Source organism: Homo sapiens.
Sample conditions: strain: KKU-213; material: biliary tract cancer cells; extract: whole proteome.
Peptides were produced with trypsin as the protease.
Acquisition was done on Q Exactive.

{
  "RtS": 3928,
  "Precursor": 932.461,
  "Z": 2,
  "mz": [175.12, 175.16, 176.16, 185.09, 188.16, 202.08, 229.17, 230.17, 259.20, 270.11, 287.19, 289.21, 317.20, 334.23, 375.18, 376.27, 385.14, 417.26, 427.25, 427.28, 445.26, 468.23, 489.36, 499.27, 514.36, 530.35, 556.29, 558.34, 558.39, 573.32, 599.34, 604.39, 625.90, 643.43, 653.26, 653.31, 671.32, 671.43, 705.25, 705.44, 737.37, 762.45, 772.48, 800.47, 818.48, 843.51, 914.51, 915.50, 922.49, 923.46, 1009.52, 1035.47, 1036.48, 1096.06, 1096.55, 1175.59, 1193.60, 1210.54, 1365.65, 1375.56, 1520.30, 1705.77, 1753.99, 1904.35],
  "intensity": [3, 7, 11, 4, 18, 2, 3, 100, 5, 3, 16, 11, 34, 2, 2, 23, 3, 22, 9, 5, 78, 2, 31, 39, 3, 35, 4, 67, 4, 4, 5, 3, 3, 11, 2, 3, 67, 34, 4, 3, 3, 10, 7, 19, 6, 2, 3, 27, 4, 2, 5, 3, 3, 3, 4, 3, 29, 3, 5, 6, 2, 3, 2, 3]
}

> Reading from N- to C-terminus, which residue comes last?
K = lysine.

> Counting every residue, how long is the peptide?
Residue count: 14.

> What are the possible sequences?
[+229.1629]-GPDGDPSSC[+57.0215]GTDLK[+229.1629]
Confidence: 99%

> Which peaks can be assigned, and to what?
230.17 → cleaved tag
259.20 → a1
270.11 → internal PDG
287.19 → b1
376.27 → y1
385.14 → internal PDGD
489.36 → y2
499.27 → b3
556.29 → b4
604.39 → y3
653.31 → b5-H2O
671.32 → b5
705.44 → y4
762.45 → y5
922.49 → y6
923.46 → precursor-H2O++
1009.52 → y7
1096.55 → y8
1175.59 → y9-H2O
1193.60 → y9
1365.65 → y11
1375.56 → b12

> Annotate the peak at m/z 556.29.
At m/z 556.29: b4, corresponding to the first 4 residues (GPDG), charge 1+.